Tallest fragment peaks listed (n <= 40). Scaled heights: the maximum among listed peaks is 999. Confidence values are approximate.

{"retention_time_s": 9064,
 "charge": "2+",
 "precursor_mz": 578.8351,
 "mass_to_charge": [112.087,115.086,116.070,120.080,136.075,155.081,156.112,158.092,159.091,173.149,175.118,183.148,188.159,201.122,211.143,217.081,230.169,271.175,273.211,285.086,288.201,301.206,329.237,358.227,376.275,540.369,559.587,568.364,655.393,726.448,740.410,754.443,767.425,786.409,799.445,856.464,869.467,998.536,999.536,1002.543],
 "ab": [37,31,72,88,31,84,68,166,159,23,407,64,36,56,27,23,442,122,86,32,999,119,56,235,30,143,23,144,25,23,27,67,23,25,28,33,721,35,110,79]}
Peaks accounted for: 175.118 is y1+, 288.201 is y2+, 799.445 is y6+, 856.464 is y7+, 301.206 is b1+, 358.227 is b2+, 568.364 is b4+, 754.443 is b5+, 869.467 is b6+, 158.092 is y1-NH3+, 271.175 is y2-NH3+, 273.211 is a1+, 540.369 is a4+, 726.448 is a5+, 155.081 is internal GP, 183.148 is internal PI-CO, 211.143 is internal PI, 112.087 is imm. R-NH3, 159.091 is imm. W, 230.169 is tag ion
Suggested sequence: [+229.1629]-AGPIWDLR
Match probability: 0.99
Chemical formula: C51[13C]4H86N13[15N]O13; Matched intensity: 82%; Measured neutral mass: 1155.656 Da; Order taken from the database: P3-I4

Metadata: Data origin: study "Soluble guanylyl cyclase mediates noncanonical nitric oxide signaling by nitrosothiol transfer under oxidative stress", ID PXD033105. The study covers Mus musculus and Rattus norvegicus. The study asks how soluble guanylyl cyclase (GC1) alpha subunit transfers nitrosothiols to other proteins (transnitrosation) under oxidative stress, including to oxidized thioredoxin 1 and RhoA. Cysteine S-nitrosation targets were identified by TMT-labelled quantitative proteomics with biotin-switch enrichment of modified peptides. The protease here was trypsin. These spectra were measured on Q Exactive HF.